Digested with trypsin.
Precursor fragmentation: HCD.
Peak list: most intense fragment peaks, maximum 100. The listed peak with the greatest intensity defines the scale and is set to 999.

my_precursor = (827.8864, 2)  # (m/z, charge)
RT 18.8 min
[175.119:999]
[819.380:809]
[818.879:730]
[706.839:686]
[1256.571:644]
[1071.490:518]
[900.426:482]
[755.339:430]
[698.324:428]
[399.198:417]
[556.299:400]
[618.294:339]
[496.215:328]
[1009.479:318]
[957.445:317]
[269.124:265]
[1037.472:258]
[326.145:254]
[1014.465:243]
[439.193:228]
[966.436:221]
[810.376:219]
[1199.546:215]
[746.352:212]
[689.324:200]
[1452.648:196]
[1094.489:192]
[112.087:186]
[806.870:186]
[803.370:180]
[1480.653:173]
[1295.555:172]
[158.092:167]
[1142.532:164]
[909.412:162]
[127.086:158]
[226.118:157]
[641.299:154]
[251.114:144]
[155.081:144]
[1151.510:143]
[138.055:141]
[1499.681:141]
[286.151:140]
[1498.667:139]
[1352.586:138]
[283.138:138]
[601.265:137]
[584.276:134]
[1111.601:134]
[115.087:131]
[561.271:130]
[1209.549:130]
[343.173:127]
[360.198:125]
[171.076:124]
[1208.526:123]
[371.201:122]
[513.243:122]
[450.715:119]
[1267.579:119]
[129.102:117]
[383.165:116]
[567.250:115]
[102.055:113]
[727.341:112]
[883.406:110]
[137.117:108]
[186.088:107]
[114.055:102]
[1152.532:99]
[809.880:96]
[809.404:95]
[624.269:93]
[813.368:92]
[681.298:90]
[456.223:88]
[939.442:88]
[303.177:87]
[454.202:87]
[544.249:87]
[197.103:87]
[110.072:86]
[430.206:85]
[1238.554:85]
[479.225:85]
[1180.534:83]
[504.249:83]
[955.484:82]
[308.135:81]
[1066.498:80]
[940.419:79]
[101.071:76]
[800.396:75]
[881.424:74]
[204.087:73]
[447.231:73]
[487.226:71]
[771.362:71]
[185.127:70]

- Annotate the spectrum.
  y1 at 175.12; y2 at 303.18; y3 at 360.20; y4 at 447.23; y5 at 504.25; y6 at 561.27; y7 at 618.29; y8 at 689.32; y9 at 746.35; y10 at 803.37; y11 at 900.43; y11²⁺ at 450.72; y12 at 957.45; y12²⁺ at 479.23; y13 at 1014.47; y14 at 1071.49; y15 at 1142.53; y16 at 1199.55; y17 at 1256.57; y18²⁺ at 706.84; y19²⁺ at 771.36; b1 at 114.06; b3 at 399.20; b4 at 456.22; b5 at 513.24; b6 at 584.28; b7 at 641.30; b8 at 698.32; b9 at 755.34; b11 at 909.41; b12 at 966.44; b13 at 1037.47; b14 at 1094.49; b15 at 1151.51; b16 at 1208.53; b17 at 1295.56; b18 at 1352.59; b19 at 1480.65; y1-NH3 at 158.09; y2-NH3 at 286.15; y3-NH3 at 343.17; y4-NH3 at 430.21; y5-NH3 at 487.23; y6-NH3 at 544.25; y7-NH3 at 601.27; y11-NH3 at 883.41; y12-H2O at 939.44; y12-NH3 at 940.42; y17-H2O at 1238.55; b4-NH3 at 439.19; b5-NH3 at 496.22; b6-NH3 at 567.25; b7-NH3 at 624.27; b8-NH3 at 681.30; a3 at 371.20; a9 at 727.34; a11 at 881.42; a13 at 1009.48; a14 at 1066.50; a16 at 1180.53; a17 at 1267.58; a19 at 1452.65; prec-H2O²⁺ at 818.88; prec-NH3²⁺ at 819.38; GP-CO internal at 127.09; GP internal at 155.08; GQ internal at 186.09; GGGP internal at 269.12; PGGA internal at 283.14; immonium Q at 101.07; immonium E at 102.06; immonium R-NH3 at 112.09

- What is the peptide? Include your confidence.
  (ac)-AERGGAGGGPGGAGGGSGQR (confidence 0.99)